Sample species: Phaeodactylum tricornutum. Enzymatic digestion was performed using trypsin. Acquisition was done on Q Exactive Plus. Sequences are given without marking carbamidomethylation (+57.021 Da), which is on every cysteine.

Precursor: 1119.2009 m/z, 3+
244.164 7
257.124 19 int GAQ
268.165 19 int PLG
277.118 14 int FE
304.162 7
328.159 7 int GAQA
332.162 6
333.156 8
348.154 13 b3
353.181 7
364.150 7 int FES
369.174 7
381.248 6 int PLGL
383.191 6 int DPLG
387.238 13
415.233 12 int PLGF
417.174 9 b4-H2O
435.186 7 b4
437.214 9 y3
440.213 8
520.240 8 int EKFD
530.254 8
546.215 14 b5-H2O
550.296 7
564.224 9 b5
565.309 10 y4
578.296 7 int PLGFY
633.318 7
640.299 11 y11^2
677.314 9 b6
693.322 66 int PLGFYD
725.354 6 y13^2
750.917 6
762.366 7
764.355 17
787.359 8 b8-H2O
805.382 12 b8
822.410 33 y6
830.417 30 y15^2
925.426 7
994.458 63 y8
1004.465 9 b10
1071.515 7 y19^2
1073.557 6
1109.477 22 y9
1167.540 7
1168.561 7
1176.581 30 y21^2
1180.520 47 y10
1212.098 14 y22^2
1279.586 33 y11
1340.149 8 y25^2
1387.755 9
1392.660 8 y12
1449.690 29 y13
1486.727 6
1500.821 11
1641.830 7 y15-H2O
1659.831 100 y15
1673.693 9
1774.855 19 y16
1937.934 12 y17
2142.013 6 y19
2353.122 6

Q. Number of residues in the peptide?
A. The peptide is 31 residues long.

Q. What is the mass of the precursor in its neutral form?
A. Taking the proton mass 1.00728 off the m/z and then multiplying by 3 gives 3354.581 Da.

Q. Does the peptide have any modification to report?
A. No, none.

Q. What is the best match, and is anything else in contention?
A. AFESELGAQAPLGFYDPLGLVADGDQEKFDR
Est. probability: 0.90
Lower-ranked matches: none

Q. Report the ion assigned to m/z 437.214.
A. m/z 437.214: y3, the last 3 residues (FDR), charge 1+.

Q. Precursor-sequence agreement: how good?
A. Calc. m/z 1119.2088, error -7.0 ppm.

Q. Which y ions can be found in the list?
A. y3, y4, y6, y8, y9, y10, y11, y12, y13, y15, y16, y17, y19, y21, y22 and y25.

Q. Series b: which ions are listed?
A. b3, b4, b5, b6, b8 and b10.